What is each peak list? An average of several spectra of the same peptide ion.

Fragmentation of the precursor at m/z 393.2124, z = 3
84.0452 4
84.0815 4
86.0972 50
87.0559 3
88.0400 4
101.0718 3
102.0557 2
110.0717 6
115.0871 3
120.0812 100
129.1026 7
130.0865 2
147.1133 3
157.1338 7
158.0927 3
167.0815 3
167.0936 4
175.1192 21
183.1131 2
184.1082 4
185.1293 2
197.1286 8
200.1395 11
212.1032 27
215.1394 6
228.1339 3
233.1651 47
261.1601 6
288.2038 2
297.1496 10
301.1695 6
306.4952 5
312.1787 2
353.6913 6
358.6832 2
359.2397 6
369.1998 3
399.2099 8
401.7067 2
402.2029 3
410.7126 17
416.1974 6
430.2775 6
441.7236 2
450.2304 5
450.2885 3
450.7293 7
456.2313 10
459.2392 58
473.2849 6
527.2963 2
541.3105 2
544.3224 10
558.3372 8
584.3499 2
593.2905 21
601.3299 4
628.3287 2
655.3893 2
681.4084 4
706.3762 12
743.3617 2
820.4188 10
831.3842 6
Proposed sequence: FLPNLH[Carbamidomethyl]SHR (tentative, 50%); FLPNLHSH[Carbamidomethyl]R (tentative, 45%)
These differ only in where the modification sits.
Protein match: Large ribosomal subunit protein bL28 (rpmB, P0A7M2)
Protein positions: 29-37
Protein's organism: Escherichia coli
Interpreted peaks (first sequence): 86.0972 Imm-L/I; 87.0559 Imm-N; 110.0717 Imm-H; 120.0812 Imm-F; 158.0927 y1-NH3; 175.1192 y1; 184.1082 PN-CO internal; 200.1395 NL-CO internal; 212.1032 PN internal; 228.1339 NL internal; 233.1651 a2; 261.1601 b2; 297.1496 y4++; 306.4952 y7+++; 312.1787 y2; 353.6913 y5++; 399.2099 y3; 401.7067 y6-H2O++; 402.2029 y6-NH3++; 410.7126 y6++; 450.2304 y7-H2O++; 450.7293 y7-NH3++; 459.2392 y7++; 593.2905 y4; 706.3762 y5; 743.3617 PNLH[Carbamidomethyl]SH internal; 820.4188 y6

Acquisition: This sample is of Escherichia coli origin. Fragmented using HCD.